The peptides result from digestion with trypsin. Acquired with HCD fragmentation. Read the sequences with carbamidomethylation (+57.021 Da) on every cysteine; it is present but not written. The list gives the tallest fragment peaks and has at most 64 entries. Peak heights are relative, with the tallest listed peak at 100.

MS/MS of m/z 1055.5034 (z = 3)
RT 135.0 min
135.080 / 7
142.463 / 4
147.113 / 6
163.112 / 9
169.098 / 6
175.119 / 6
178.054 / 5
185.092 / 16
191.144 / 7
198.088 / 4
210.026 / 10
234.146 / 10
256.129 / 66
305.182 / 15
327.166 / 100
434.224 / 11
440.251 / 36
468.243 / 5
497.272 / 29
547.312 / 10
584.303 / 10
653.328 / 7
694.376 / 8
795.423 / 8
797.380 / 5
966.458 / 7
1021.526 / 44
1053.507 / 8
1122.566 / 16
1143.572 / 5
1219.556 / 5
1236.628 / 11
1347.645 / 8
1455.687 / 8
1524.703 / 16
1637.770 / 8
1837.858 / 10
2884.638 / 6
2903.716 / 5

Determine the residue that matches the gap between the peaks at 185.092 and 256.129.
The spacing comes out at 71.037. That corresponds to alanine (A), residue mass 71.037.

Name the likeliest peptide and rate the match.
(+42.01)-AAAALGSSSGSASPAVAELCQNTPETFLEASK 0.99

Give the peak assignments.
147.113 -> y1; 169.098 -> int PA; 185.092 -> b2; 234.146 -> y2; 256.129 -> b3; 305.182 -> y3; 327.166 -> b4; 434.224 -> y4; 440.251 -> b5; 468.243 -> int PAVAE; 497.272 -> b6; 547.312 -> y5; 584.303 -> b7; 653.328 -> b8-H2O; 694.376 -> y6; 795.423 -> y7; 797.380 -> b10-H2O; 1021.526 -> y9; 1122.566 -> y10; 1347.645 -> y12-NH3; 1524.703 -> y13; 1637.770 -> y14; 1837.858 -> y16

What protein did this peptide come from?
Peptide-N(4)-(N-acetyl-beta-glucosaminyl)asparagine amidase (NGLY1, Q96IV0), residues 2 to 33.

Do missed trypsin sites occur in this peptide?
No missed cleavages.

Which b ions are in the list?
b2, b3, b4, b5, b6 and b7.